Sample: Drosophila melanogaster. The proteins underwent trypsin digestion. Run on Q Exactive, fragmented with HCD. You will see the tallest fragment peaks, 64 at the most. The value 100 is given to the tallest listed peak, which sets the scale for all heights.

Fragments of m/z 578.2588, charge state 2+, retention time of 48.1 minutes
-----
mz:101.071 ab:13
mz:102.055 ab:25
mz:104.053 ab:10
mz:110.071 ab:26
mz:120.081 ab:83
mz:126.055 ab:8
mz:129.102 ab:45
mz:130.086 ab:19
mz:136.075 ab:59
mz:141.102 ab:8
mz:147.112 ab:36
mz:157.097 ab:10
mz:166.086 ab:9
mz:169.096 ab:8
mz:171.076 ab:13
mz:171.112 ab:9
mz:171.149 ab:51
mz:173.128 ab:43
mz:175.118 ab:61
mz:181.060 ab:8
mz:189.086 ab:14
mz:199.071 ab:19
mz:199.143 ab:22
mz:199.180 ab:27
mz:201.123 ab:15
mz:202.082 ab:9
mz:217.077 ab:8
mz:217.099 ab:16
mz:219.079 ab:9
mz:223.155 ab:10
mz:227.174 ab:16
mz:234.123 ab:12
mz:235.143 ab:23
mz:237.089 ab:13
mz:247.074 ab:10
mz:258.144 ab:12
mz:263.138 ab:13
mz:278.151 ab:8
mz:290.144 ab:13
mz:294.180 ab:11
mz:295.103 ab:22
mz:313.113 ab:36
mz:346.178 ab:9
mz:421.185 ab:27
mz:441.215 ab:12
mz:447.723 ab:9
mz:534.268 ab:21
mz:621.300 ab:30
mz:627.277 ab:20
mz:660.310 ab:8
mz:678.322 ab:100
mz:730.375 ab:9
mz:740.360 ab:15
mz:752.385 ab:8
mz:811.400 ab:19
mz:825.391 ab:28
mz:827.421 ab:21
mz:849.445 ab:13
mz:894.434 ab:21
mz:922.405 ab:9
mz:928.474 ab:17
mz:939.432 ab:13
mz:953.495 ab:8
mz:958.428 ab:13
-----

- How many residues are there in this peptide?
  Its length is 10 residues.

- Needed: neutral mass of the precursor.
  1154.503 Da, where the mass equals 2 times (m/z − 1.00728).

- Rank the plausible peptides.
  1. ESNFGSLMDR (prob. 99%)

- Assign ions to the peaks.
  175.118 y1; 290.144 y2; 421.185 y3; 534.268 y4; 621.300 y5; 678.322 y6; 825.391 y7; 939.432 y8; 660.310 y6-H2O; 922.405 y8-NH3; 199.071 b2-H2O; 313.113 b3-H2O; 102.055 a1; 189.086 a2; 258.144 int(GSL); 104.053 imm M; 120.081 imm F

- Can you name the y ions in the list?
  y1, y2, y3, y4, y5, y6, y7 and y8.

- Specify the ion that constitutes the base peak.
  m/z 678.322 corresponds to y6, i.e. the last 6 residues (GSLMDR), charge 1+.

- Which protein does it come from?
  J domain-containing protein CG6693 (CG6693, Q9VGR7), residues 238 to 247.

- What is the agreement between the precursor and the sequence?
  Calculation gives m/z 578.2586, hence an error of +0.4 ppm.